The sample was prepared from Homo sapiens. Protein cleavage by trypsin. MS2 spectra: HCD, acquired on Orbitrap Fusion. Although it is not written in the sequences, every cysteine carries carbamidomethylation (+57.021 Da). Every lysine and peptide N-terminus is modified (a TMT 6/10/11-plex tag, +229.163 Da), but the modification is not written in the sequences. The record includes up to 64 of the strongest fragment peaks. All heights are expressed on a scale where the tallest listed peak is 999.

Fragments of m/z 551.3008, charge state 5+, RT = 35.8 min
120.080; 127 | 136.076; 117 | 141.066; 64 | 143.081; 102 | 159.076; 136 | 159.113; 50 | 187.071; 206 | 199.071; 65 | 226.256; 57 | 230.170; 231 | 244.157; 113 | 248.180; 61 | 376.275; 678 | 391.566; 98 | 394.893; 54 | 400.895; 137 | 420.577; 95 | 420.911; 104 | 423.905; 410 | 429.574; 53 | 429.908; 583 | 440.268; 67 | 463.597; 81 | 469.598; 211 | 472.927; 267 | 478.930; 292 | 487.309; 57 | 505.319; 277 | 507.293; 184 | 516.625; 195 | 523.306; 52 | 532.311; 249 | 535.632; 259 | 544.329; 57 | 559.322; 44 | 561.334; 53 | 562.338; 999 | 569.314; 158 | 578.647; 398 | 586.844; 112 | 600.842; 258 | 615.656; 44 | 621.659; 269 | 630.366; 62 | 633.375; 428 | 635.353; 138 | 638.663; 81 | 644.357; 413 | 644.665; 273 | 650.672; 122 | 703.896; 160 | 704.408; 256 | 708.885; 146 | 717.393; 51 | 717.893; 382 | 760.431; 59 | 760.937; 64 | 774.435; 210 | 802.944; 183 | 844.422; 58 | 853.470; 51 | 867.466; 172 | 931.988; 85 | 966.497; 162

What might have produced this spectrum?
{"EKYPSHSFIGEESVAAGEK": 0.99}

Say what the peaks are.
y1 at 376.275 | y2 at 505.319 | y3 at 562.338 | y4 at 633.375 | y5 at 704.408 | b3(2+) at 440.268 | b5(2+) at 532.311 | b6(2+) at 600.842 | b6(3+) at 400.895 | b7(2+) at 644.357 | b7(3+) at 429.908 | b8(2+) at 717.893 | b8(3+) at 478.930 | b9(2+) at 774.435 | b9(3+) at 516.625 | b10(2+) at 802.944 | b10(3+) at 535.632 | b11(2+) at 867.466 | b11(3+) at 578.647 | b12(2+) at 931.988 | b12(3+) at 621.659 | b13(3+) at 650.672 | y2-H2O at 487.309 | y2-H2O(2+) at 244.157 | y3-H2O at 544.329 | b5-H2O(2+) at 523.306 | b7-H2O(2+) at 635.353 | b8-H2O(2+) at 708.885 | b13-H2O(2+) at 966.497 | AA internal at 143.081 | GE-CO internal at 159.076 | GE internal at 187.071 | Imm-F at 120.080 | Imm-Y at 136.076 | whole tag at 230.170

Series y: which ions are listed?
y1, y2, y3, y4 and y5.

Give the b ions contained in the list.
b3, b5, b6, b7, b8, b9, b10, b11, b12 and b13.